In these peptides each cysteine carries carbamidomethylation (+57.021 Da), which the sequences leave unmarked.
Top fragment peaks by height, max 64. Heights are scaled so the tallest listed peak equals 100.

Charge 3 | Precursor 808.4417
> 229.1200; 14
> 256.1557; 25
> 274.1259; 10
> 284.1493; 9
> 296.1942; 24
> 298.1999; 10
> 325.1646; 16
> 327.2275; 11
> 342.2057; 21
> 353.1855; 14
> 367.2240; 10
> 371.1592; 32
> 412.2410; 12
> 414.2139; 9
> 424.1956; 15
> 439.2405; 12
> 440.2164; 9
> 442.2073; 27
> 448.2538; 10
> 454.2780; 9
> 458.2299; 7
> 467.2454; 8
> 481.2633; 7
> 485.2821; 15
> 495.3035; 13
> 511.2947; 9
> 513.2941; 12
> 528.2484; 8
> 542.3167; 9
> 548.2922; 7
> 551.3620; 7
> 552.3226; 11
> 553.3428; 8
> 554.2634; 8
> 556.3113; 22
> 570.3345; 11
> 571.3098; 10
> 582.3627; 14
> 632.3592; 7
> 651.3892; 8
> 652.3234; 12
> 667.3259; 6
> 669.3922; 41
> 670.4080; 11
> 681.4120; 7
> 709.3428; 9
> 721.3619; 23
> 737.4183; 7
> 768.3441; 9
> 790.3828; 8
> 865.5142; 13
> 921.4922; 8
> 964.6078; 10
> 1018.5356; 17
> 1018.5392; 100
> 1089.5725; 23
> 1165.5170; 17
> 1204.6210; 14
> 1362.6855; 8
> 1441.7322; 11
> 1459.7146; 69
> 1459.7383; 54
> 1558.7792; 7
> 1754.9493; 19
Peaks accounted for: y6 = 721.36; y9 +PIS = 1018.54; y10 +A = 1089.57; y14 = 1459.71; y15 +V = 1558.78; b6 = 513.29; b7 +G = 570.33; b8 +V = 669.39; b10 +PV = 865.51; y7-H2O = 790.38; b7-H2O = 552.32; b8-H2O = 651.39; internal PGTD = 371.16
Best match: AIAVSAGVPVVPGTDAPISCLTEAK, probability 0.90
Monoisotopic mass: 2422.2778 Da | Precursor mass error: +10.5 ppm | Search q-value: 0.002 | Protein: Pyruvate carboxylase (pc.L, A0A974D4L2) | Position in protein: 157-181 | Precursor neutral mass: 2422.303 Da | Order not fixed by the main ion series: A1-A6, P9-V10, P12-D15, P17-S19, C20-K25

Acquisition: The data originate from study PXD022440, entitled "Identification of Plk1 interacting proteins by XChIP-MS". organism=Xenopus laevis. Recorded for this sample: material: chromatin immunoprecipitate from sperm nuclei replicated in egg extract; extract: formaldehyde cross-linked chromatin immunoprecipitation, in-gel tryptic digest. Protein digestion was performed with trypsin. The instrument in this experiment was TripleTOF 4600.